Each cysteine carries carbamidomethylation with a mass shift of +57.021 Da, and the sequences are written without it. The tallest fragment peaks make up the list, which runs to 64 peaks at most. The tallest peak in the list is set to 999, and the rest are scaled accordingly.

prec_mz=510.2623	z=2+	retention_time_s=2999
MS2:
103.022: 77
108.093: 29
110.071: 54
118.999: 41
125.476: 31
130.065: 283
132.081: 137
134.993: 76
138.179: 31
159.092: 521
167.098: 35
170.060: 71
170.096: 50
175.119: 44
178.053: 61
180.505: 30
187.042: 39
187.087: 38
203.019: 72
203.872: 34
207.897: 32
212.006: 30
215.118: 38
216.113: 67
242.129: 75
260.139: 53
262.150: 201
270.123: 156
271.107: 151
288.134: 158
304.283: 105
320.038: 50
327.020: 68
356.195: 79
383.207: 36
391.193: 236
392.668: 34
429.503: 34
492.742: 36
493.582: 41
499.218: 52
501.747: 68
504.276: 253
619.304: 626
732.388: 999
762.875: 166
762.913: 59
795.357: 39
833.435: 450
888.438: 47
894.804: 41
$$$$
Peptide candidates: {"WTLDLESR": "99%"}
Elemental formula: C45H70N12O15
Error: +1.7 ppm
Explained intensity: 61%
Neutral mass: 1018.510 Da
Peak identities: y6 732.388, y5 619.304, imm. W 159.092, y7 833.435, y4 504.276, y3 391.193, y2 262.150, b2 288.134, b2-H2O 270.123, precursor-NH3^2 501.747, a2 260.139, y1 175.119, b3-H2O 383.207

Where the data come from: Sampled organism(s): Homo sapiens. Experimental condition: strain: U2OS; material: cells; extract: SUMO-modified peptides enriched; method: Q Exactive HF, fractionated; fraction: fraction 2. Digestion of the proteins employed trypsin. The experiment used HCD for fragmentation.